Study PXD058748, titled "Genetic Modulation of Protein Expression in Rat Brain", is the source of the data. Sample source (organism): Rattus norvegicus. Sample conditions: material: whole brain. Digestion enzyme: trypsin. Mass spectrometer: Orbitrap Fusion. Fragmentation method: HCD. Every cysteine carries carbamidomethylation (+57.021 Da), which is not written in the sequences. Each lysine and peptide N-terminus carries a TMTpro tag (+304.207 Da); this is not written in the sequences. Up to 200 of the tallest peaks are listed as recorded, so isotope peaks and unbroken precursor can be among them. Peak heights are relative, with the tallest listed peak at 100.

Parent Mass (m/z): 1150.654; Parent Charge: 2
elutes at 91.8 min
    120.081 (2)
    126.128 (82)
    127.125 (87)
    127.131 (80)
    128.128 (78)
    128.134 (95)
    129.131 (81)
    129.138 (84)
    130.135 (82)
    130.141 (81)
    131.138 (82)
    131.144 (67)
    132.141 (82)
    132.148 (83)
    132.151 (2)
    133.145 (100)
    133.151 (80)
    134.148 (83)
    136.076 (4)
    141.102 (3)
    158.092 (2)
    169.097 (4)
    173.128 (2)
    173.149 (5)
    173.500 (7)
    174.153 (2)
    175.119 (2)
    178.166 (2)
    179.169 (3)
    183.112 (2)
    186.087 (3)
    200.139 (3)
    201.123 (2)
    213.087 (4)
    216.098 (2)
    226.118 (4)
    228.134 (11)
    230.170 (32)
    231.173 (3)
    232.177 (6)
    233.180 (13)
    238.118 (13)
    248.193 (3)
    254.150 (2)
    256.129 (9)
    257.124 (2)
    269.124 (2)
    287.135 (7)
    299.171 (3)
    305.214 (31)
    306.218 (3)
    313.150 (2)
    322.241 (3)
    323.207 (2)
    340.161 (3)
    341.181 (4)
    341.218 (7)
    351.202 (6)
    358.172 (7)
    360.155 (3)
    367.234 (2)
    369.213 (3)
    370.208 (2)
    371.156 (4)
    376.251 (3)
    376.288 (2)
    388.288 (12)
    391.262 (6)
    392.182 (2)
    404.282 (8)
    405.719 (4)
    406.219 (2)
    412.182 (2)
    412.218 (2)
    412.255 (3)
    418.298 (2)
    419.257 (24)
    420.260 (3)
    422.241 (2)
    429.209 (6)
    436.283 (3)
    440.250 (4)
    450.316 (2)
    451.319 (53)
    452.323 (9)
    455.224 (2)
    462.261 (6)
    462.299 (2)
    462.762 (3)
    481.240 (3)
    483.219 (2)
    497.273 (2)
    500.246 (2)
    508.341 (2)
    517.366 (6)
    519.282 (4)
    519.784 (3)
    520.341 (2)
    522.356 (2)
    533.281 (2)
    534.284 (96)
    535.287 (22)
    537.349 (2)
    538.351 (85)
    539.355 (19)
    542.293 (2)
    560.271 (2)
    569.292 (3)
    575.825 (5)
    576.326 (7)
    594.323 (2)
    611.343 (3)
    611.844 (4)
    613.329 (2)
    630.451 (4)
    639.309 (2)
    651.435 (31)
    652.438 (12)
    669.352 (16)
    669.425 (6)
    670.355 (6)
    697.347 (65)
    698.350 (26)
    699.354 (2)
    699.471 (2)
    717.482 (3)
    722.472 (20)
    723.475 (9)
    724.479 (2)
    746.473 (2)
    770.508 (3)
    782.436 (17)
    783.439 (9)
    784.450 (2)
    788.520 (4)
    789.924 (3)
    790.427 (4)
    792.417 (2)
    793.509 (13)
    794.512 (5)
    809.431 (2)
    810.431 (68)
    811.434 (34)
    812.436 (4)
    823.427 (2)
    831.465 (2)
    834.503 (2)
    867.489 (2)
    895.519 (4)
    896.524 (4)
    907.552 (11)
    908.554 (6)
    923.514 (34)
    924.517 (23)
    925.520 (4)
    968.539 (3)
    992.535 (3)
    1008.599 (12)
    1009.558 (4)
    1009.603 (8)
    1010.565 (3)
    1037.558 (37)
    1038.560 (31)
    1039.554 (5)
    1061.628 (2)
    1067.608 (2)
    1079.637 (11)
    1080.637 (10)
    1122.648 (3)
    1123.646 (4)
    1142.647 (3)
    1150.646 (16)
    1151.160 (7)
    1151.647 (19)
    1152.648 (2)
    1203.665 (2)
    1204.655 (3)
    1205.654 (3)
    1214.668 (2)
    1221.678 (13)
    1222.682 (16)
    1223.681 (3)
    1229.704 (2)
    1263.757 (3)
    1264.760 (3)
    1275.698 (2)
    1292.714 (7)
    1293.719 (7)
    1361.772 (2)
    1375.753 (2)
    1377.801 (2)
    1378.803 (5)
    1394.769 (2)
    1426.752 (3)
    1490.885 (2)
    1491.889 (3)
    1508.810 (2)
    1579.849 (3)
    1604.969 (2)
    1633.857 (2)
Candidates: {"NDYLLNLAATNAAISK": "confident, 99%"}
PTMs: only the fixed ones | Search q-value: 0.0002 | Protein match: SLIT-ROBO Rho GTPase activating protein 3 (Srgap3, A0A8I6GHT9) | Location: 241-256 | Species: Rattus norvegicus
Ions assigned:
126.128	tag reporter
127.125	tag reporter
127.131	tag reporter
128.128	tag reporter
128.134	tag reporter
129.131	tag reporter
129.138	tag reporter
130.135	tag reporter
130.141	tag reporter
131.138	tag reporter
131.144	tag reporter
132.141	tag reporter
132.148	tag reporter
132.151	tag reporter
133.145	tag reporter
133.151	tag reporter
134.148	tag reporter
136.076	Imm-Y
158.092	int. NA-CO
173.128	int. IS-CO
183.112	int. IS-H2O
186.087	int. NA
200.139	int. LN-CO
201.123	int. IS
216.098	int. TN
228.134	int. LN
257.124	int. NAA
269.124	int. ATN-H2O
287.135	int. ATN
299.171	int. NLA
305.214	whole tag
306.218	whole tag iso1
341.218	int. LLN
358.172	int. AATN
370.208	int. NLAA
391.262	a1
392.182	int. DYL
412.255	int. LNLA
419.257	b1
420.260	b1 iso1
451.319	y1
452.323	y1 iso1
520.341	y2-H2O
534.284	b2
535.287	b2 iso1
538.351	y2
539.355	y2 iso1
651.435	y3
652.438	y3 iso1
669.352	a3
670.355	a3 iso1
697.347	b3
698.350	b3 iso1
699.354	b3 iso2
722.472	y4
723.475	y4 iso1
724.479	y4 iso2
782.436	a4
783.439	a4 iso1
792.417	b4-H2O
793.509	y5
794.512	y5 iso1
810.431	b4
811.434	b4 iso1
812.436	b4 iso2
895.519	a5
896.524	a5 iso1
907.552	y6
908.554	y6 iso1
923.514	b5
924.517	b5 iso1
925.520	b5 iso2
1008.599	y7
1009.558	a6
1009.603	y7 iso1
1010.565	a6 iso1
1037.558	b6
1038.560	b6 iso1
1039.554	b6 iso2
1061.628	y8-H2O
1079.637	y8
1080.637	y8 iso1
1203.665	b8-H2O
1204.655	b8-NH3
1205.654	b8-NH3 iso1
1221.678	b8
1222.682	b8 iso1
1223.681	b8 iso2
1263.757	y10
1264.760	y10 iso1
1275.698	b9-NH3
1292.714	b9
1293.719	b9 iso1
1375.753	b10-H2O
1377.801	y11
1490.885	y12
1491.889	y12 iso1